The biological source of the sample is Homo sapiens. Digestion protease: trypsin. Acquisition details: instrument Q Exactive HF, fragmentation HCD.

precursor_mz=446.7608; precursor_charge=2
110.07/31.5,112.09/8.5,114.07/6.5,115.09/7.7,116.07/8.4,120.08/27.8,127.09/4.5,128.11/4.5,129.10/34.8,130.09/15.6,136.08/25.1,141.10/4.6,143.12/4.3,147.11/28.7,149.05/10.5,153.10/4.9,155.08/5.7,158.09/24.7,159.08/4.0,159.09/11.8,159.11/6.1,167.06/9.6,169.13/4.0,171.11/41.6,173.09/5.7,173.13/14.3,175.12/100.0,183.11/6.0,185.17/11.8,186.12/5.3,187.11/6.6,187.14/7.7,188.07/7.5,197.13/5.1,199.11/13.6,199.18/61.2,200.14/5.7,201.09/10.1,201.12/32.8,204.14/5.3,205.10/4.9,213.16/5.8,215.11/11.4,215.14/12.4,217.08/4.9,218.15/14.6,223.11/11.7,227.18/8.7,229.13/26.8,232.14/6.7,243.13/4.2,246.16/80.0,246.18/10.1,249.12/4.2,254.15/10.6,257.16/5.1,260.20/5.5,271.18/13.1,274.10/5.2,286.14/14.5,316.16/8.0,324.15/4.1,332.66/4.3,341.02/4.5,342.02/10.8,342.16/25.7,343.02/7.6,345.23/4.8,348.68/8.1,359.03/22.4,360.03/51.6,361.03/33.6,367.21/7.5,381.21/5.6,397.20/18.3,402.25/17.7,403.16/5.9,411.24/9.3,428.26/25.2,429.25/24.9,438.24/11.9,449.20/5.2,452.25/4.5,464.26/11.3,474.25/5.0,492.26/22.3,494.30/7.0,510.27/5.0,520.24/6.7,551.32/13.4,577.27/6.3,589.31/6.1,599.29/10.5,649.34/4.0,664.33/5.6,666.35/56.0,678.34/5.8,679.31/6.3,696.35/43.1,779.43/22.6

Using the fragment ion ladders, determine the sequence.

Precursor (2+) at m/z 446.7608: neutral mass 891.507 Da.

y-ion ladder, read starting at the C-terminus, from H2O plus a proton (19.018):
y1 147.11: +128.09 = K
y2 218.15: +71.04 = A
y3 381.21: +163.06 = Y
y4 438.24: +57.03 = G
y5 551.32: +113.08 = L/I
y6 666.35: +115.03 = D
y7 779.43: +113.08 = L/I
Delta (MH+ - last y): 113.08 = L/I

IIDLGYAK is the matched peptide, and its calculated mass is 891.507 Da. The steps do not tell L from I, so the letters chosen there are not shown by the ladders.

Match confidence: confident, 99%
Interpreted peaks: {"y1": 147.11, "y2": 218.15, "y3": 381.21, "y4": 438.24, "y5": 551.32, "y6": 666.35, "y7": 779.43, "b2": 227.18, "y1-H2O": 129.10, "y1-NH3": 130.09, "y2-H2O": 200.14, "y2-NH3": 201.12, "a2": 199.18, "int(DLG)": 286.14, "int(DLGY)": 449.20, "imm. Y": 136.08}